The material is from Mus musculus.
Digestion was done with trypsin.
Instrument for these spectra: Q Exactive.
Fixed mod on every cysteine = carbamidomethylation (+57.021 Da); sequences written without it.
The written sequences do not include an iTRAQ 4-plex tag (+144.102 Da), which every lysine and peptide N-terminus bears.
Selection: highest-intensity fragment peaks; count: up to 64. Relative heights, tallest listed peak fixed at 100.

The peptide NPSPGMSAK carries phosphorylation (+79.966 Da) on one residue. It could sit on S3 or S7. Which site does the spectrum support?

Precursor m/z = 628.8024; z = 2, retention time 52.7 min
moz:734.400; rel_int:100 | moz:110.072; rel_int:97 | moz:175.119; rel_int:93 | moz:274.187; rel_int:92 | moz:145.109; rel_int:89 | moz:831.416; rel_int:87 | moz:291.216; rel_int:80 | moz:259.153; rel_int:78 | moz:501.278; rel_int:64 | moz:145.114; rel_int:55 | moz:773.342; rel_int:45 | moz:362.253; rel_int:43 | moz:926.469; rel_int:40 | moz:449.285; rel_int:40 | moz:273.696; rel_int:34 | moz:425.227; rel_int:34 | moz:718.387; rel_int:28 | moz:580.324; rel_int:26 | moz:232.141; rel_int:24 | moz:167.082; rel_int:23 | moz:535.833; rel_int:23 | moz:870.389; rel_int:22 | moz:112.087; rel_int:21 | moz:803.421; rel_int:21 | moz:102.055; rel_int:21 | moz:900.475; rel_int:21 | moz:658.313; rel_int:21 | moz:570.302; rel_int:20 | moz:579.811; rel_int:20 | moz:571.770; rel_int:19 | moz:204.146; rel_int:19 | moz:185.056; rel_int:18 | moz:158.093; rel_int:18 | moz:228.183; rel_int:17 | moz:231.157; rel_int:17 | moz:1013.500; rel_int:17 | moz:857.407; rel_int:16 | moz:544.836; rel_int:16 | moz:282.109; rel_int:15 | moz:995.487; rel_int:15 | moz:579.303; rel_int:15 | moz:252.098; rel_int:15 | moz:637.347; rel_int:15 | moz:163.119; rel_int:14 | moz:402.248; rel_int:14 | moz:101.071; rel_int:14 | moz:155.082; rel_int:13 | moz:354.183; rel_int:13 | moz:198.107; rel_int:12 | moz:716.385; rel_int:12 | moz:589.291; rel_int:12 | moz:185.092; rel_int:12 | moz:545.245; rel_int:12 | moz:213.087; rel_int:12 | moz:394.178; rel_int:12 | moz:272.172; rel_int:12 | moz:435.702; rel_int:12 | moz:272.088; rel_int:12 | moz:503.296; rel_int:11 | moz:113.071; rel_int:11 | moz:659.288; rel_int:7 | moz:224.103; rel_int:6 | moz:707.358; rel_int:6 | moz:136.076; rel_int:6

Site assignment: S3 (NPS[Phospho]PGMSAK). The assignment to S3 agrees with y3 at 449.285, y4 at 580.324 and y6 at 734.400, while the assignment to S7 does not.

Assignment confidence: 0.99
Peak assignments: 145.109 is cleaved tag | 231.157 is a1 | 259.153 is b1 | 274.187 is y1-NH3 | 291.216 is y1 | 362.253 is y2 | 425.227 is b3-H3PO4 | 449.285 is y3 | 579.303 is b5-H3PO4 | 579.811 is prec-H3PO4²⁺ | 580.324 is y4 | 637.347 is y5 | 716.385 is y6-H2O | 734.400 is y6 | 803.421 is y7-H3PO4 | 900.475 is y8-H3PO4